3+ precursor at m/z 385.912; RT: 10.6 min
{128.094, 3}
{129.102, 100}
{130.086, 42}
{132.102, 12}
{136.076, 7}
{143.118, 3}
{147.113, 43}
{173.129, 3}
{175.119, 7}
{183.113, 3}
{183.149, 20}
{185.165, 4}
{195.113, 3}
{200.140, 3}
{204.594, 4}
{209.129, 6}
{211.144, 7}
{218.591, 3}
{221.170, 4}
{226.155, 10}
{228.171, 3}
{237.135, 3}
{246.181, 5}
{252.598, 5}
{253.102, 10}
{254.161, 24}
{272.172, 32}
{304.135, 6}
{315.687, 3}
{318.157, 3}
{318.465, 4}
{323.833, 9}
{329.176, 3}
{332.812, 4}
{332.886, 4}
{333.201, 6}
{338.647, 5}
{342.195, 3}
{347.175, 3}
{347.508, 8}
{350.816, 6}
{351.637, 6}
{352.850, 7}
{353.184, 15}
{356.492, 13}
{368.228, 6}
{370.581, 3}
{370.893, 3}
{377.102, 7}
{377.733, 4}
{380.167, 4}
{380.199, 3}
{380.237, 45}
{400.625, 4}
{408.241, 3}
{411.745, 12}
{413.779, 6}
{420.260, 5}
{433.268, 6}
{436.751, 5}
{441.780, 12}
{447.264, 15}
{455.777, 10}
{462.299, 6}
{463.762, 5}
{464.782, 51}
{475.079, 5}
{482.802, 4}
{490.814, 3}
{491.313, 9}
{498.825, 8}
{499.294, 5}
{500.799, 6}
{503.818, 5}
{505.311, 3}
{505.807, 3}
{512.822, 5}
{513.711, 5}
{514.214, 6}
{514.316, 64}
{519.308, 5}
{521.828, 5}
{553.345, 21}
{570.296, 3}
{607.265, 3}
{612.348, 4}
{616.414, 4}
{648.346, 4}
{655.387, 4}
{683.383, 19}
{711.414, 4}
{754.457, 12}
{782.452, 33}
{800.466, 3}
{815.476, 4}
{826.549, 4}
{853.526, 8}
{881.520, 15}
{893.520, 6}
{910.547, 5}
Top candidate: KVLERVNAVK (prob. 99%)
Modified residues: none
Elemental formula: C51H94N16O14
Monoisotopic mass: 1154.7135 Da
Cleavages seen: 6 of 9
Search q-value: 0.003
Protein: Proteasome activator complex subunit 2 (PSME2, Q9UL46)
Protein positions: 145-154
Organism: Homo sapiens
Interpreted peaks: 129.102 y1-18, 130.086 y1-17, 147.113 y1, 211.144 b2-17, 228.171 b2, 246.181 y2, 380.237 parent-17^3+, 408.241 y7^2+, 411.745 b7-17^2+, 420.260 b7^2+, 447.264 b8-17^2+, 455.777 b8^2+, 464.782 y8^2+, 505.311 b9^2+, 505.807 y9-17^2+, 514.316 y9^2+, 815.476 y7, 893.520 b8-17, 910.547 b8

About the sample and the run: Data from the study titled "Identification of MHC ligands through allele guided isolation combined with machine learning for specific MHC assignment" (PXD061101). Sample from Homo sapiens. Recorded for this sample: strain: LP-1; material: cell line MHC class I immunopeptides; extract: 20% acetonitrile C18 elution. No protease was used to prepare these peptides. MS instrument: Q Exactive | fragmentation: HCD.